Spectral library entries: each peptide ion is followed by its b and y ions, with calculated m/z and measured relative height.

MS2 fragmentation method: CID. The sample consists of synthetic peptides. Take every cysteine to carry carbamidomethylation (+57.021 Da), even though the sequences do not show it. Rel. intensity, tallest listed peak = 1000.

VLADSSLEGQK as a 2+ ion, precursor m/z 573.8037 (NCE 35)
	213.160;220 b2+
	275.171;10 y2+
	284.197;70 b3+
	332.193;80 y3+
	399.224;80 b4+
	461.235;80 y4+
	467.727;80 y9++
	486.256;40 b5+
	524.269;60 y10++
	661.352;90 y6+
	686.372;30 b7+
	748.384;160 y7+
	815.415;60 b8+
	863.411;230 y8+
	872.436;30 b9+
	934.448;1000 y9+
	1000.495;40 b10+
	1047.532;30 y10+

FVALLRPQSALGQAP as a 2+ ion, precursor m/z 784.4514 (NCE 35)
	544.349;10 b5+
	598.861;20 b11++
	627.372;10 b12++
	661.383;20 y13++
	691.401;170 b13++
	700.450;70 b6+
	726.920;1000 b14++
	868.452;50 y9+
	925.562;10 b8+
	1024.553;30 y10+
	1083.631;30 b10+
	1196.715;50 b11+
	1381.795;40 b13+

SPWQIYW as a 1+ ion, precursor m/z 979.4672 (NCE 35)
	371.171;20 b3+
	481.245;60 y3+
	499.230;240 b4+
	609.303;70 y4+
	612.314;780 b5+
	775.377;1000 b6+
	795.382;140 y5+
	892.435;30 y6+

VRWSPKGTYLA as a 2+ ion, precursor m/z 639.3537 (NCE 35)
	256.177;140 b2+
	366.202;40 y3+
	406.232;40 b7++
	442.256;40 b3+
	456.756;110 b8++
	511.769;30 y9++
	524.271;150 y5+
	529.288;1000 b4+
	538.288;140 b9++
	589.819;10 y10++
	594.830;640 b10++
	626.341;50 b5+
	652.366;30 y6+
	749.419;90 y7+
	754.436;370 b6+
	811.457;120 b7+
	836.451;30 y8+
	912.505;110 b8+
	1022.531;80 y9+
	1075.568;60 b9+

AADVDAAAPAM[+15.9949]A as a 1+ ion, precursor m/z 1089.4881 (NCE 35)
	405.180;1000 y4+
	472.204;70 b5+
	476.217;370 y5+
	543.241;30 b6+
	547.254;60 y6+
	614.278;120 b7+
	618.292;50 y7+
	685.315;820 b8+
	733.319;100 y8+
	782.368;20 b9+
	853.405;140 b10+
	1000.440;480 b11+
	1018.451;20 y11+

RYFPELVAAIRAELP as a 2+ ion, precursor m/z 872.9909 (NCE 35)
	385.232;10 y7++
	453.248;60 b7++
	467.240;10 b3+
	488.766;20 b8++
	524.285;30 b9++
	564.293;20 b4+
	580.827;10 b10++
	585.336;30 y5+
	591.348;10 y11++
	639.874;20 y12++
	658.877;150 b11++
	693.336;120 b5+
	694.396;90 b12++
	758.917;1000 b13++
	769.457;70 y7+
	794.940;70 y14++
	806.420;170 b6+
	815.459;730 b14++
	840.494;100 y8+
	905.488;50 b7+
	939.562;30 y9+
	976.525;40 b8+
	1047.562;110 b9+
	1052.646;140 y10+
	1160.646;40 b10+
	1181.689;20 y11+
	1278.742;90 y12+
	1425.810;80 y13+
	1588.873;70 y14+

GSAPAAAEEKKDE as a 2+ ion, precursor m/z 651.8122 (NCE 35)
	263.087;20 y2+
	391.182;50 y3+
	455.225;20 b6+
	460.222;30 y8++
	495.741;10 y9++
	519.277;90 y4+
	520.772;40 b11++
	526.262;20 b7+
	544.267;1000 y10++
	578.286;310 b12++
	579.786;240 y11++
	623.302;30 y12++
	777.362;70 y6+
	784.347;30 b9+
	848.400;130 y7+
	912.442;30 b10+
	919.437;100 y8+
	990.474;30 y9+
	1040.537;40 b11+
	1087.527;100 y10+